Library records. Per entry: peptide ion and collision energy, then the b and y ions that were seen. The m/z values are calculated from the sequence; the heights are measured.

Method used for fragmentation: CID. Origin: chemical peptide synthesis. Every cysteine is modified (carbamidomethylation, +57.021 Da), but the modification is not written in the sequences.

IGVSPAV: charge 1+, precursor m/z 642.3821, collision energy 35
mz[189.123] = 1 <y2>
mz[286.176] = 100 <y3>
mz[357.213] = 8 <b4>
mz[373.208] = 37 <y4>
mz[454.266] = 8 <b5>
mz[472.277] = 3 <y5>
mz[525.303] = 36 <b6>
mz[529.298] = 2 <y6>

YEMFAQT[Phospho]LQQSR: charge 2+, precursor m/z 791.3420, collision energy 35
mz[262.151] = 14 <y2>
mz[293.113] = 37 <b2>
mz[390.210] = 44 <y3>
mz[406.687] = 1 <y6 2+>
mz[424.154] = 27 <b3>
mz[506.235] = 6 <y8 2+>
mz[518.268] = 100 <y4>
mz[571.222] = 18 <b4>
mz[579.769] = 10 <y9 2+>
mz[631.352] = 40 <y5>
mz[642.259] = 22 <b5>
mz[645.289] = 78 <y10 2+>
mz[709.810] = 7 <y11 2+>
mz[770.318] = 32 <b6>
mz[812.366] = 36 <y6>
mz[940.425] = 14 <y7>
mz[951.332] = 2 <b7>
mz[1011.462] = 76 <y8>
mz[1064.416] = 8 <b8>
mz[1158.530] = 41 <y9>
mz[1192.474] = 15 <b9>
mz[1289.571] = 13 <y10>
mz[1320.533] = 11 <b10>
mz[1407.565] = 4 <b11>

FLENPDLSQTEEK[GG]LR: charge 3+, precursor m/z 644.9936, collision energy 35
mz[261.160] = 10 <b2>
mz[288.203] = 2 <y2>
mz[390.202] = 3 <b3>
mz[445.241] = 2 <y6 2+>
mz[504.245] = 6 <b4>
mz[530.341] = 3 <y3>
mz[552.786] = 6 <y8 2+>
mz[601.298] = 1 <b5>
mz[609.328] = 4 <y9 2+>
mz[659.383] = 6 <y4>
mz[666.841] = 1 <y10 2+>
mz[715.368] = 59 <y11 2+>
mz[772.389] = 38 <y12 2+>
mz[788.426] = 5 <y5>
mz[836.910] = 100 <y13 2+>
mz[889.474] = 6 <y6>
mz[893.453] = 5 <y14 2+>
mz[1017.532] = 1 <y7>
mz[1044.500] = 1 <b9>
mz[1104.564] = 2 <y8>

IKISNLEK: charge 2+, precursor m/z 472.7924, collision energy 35
mz[147.113] = 1 <y1>
mz[242.186] = 14 <b2>
mz[355.270] = 7 <b3>
mz[416.250] = 29 <y7 2+>
mz[503.282] = 2 <y4>
mz[590.314] = 18 <y5>
mz[669.429] = 2 <b6>
mz[703.398] = 100 <y6>
mz[798.472] = 6 <b7>
mz[831.493] = 3 <y7>

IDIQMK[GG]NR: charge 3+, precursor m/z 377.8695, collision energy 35
mz[175.119] = 2 <y1>
mz[229.118] = 19 <b2>
mz[266.154] = 8 <y3 2+>
mz[289.162] = 17 <y2>
mz[331.674] = 18 <y4 2+>
mz[342.202] = 4 <b3>
mz[395.703] = 11 <y5 2+>
mz[422.223] = 2 <b6 2+>
mz[452.245] = 60 <y6 2+>
mz[470.261] = 6 <b4>
mz[509.759] = 100 <y7 2+>
mz[531.300] = 8 <y3>
mz[601.301] = 2 <b5>
mz[662.340] = 9 <y4>
mz[790.399] = 2 <y5>

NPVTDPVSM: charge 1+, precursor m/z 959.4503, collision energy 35
mz[311.171] = 16 <b3>
mz[412.219] = 12 <b4>
mz[433.212] = 58 <y4>
mz[527.246] = 100 <b5>
mz[548.238] = 17 <y5>
mz[624.299] = 6 <b6>
mz[649.286] = 30 <y6>
mz[723.367] = 88 <b7>
mz[748.355] = 7 <y7>
mz[810.399] = 80 <b8>
mz[845.407] = 53 <y8>

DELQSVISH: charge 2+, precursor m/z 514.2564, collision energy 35
mz[156.077] = 11 <y1>
mz[228.134] = 5 <y4 2+>
mz[243.109] = 19 <y2>
mz[245.077] = 52 <b2>
mz[271.650] = 1 <y5 2+>
mz[356.193] = 61 <y3>
mz[358.161] = 26 <b3>
mz[392.222] = 33 <y7 2+>
mz[455.261] = 23 <y4>
mz[456.743] = 8 <y8 2+>
mz[486.219] = 44 <b4>
mz[542.293] = 100 <y5>
mz[573.251] = 9 <b5>
mz[670.352] = 66 <y6>
mz[672.320] = 21 <b6>
mz[783.436] = 52 <y7>
mz[785.404] = 17 <b7>
mz[872.436] = 10 <b8>
mz[912.479] = 2 <y8>

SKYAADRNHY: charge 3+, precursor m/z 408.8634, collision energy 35
mz[182.081] = 7 <y1>
mz[216.134] = 10 <b2>
mz[295.146] = 6 <y4 2+>
mz[319.140] = 2 <y2>
mz[379.198] = 3 <b3>
mz[388.178] = 4 <y6 2+>
mz[423.696] = 18 <y7 2+>
mz[505.228] = 100 <y8 2+>
mz[522.255] = 23 <b9 2+>
mz[569.275] = 2 <y9 2+>
mz[589.284] = 1 <y4>
mz[636.299] = 1 <b6>
mz[775.348] = 2 <y6>

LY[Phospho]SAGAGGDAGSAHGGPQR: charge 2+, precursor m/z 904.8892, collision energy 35
mz[303.178] = 3 <y2>
mz[357.121] = 7 <b2>
mz[400.230] = 12 <y3>
mz[444.153] = 8 <b3>
mz[457.252] = 12 <y4>
mz[469.234] = 2 <y10 2+>
mz[514.273] = 61 <y5>
mz[515.190] = 18 <b4>
mz[526.747] = 6 <y11 2+>
mz[555.258] = 3 <y12 2+>
mz[572.212] = 5 <b5>
mz[583.768] = 5 <y13 2+>
mz[643.249] = 17 <b6>
mz[647.798] = 8 <y15 2+>
mz[648.256] = 12 <b14 2+>
mz[651.332] = 61 <y6>
mz[683.316] = 31 <y16 2+>
mz[700.270] = 8 <b7>
mz[705.278] = 3 <b16 2+>
mz[722.369] = 23 <y7>
mz[726.832] = 54 <y17 2+>
mz[753.804] = 10 <b17 2+>
mz[757.292] = 2 <b8>
mz[809.401] = 21 <y8>
mz[817.833] = 5 <b18 2+>
mz[848.347] = 21 <y18 2+>
mz[866.423] = 36 <y9>
mz[872.319] = 60 <b9>
mz[937.460] = 100 <y10>
mz[943.356] = 4 <b10>
mz[1000.377] = 3 <b11>
mz[1052.487] = 13 <y11>
mz[1087.409] = 3 <b12>
mz[1109.508] = 16 <y12>
mz[1158.446] = 4 <b13>
mz[1166.530] = 85 <y13>
mz[1237.567] = 28 <y14>
mz[1294.588] = 35 <y15>
mz[1295.505] = 73 <b14>
mz[1352.527] = 16 <b15>
mz[1365.625] = 11 <y16>
mz[1409.548] = 13 <b16>
mz[1452.657] = 3 <y17>
mz[1634.660] = 11 <b18>

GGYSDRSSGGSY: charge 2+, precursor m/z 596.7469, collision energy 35
mz[182.081] = 7 <y1>
mz[269.113] = 14 <y2>
mz[326.135] = 4 <y3>
mz[365.146] = 22 <b4>
mz[383.156] = 4 <y4>
mz[405.672] = 2 <b8 2+>
mz[414.678] = 1 <y8 2+>
mz[434.183] = 7 <b9 2+>
mz[458.194] = 2 <y9 2+>
mz[462.694] = 4 <b10 2+>
mz[470.188] = 15 <y5>
mz[480.173] = 6 <b5>
mz[506.210] = 40 <b11 2+>
mz[539.725] = 19 <y10 2+>
mz[557.220] = 7 <y6>
mz[568.236] = 5 <y11 2+>
mz[636.274] = 6 <b6>
mz[713.321] = 3 <y7>
mz[723.306] = 26 <b7>
mz[810.338] = 36 <b8>
mz[828.348] = 100 <y8>
mz[867.359] = 24 <b9>
mz[915.380] = 3 <y9>
mz[924.381] = 30 <b10>
mz[1011.413] = 33 <b11>

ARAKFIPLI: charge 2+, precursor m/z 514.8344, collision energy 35
mz[228.146] = 1 <b2>
mz[245.186] = 6 <y2>
mz[299.183] = 3 <b3>
mz[342.239] = 44 <y3>
mz[344.219] = 2 <b6 2+>
mz[392.745] = 23 <b7 2+>
mz[401.265] = 6 <y7 2+>
mz[427.278] = 5 <b4>
mz[449.287] = 94 <b8 2+>
mz[455.323] = 5 <y4>
mz[574.346] = 6 <b5>
mz[687.430] = 100 <b6>
mz[784.483] = 4 <b7>
mz[801.523] = 3 <y7>
mz[897.567] = 20 <b8>

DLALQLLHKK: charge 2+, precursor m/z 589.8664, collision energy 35
mz[229.118] = 39 <b2>
mz[275.208] = 14 <y2>
mz[300.155] = 44 <b3>
mz[319.721] = 1 <y5 2+>
mz[383.750] = 5 <y6 2+>
mz[412.267] = 36 <y3>
mz[413.239] = 20 <b4>
mz[440.292] = 26 <y7 2+>
mz[452.766] = 4 <b8 2+>
mz[475.811] = 100 <y8 2+>
mz[516.814] = 37 <b9 2+>
mz[525.351] = 45 <y4>
mz[532.353] = 92 <y9 2+>
mz[541.298] = 17 <b5>
mz[638.435] = 37 <y5>
mz[654.382] = 20 <b6>
mz[766.493] = 50 <y6>
mz[767.466] = 25 <b7>
mz[879.577] = 37 <y7>
mz[904.525] = 25 <b8>
mz[950.615] = 24 <y8>
mz[1032.620] = 39 <b9>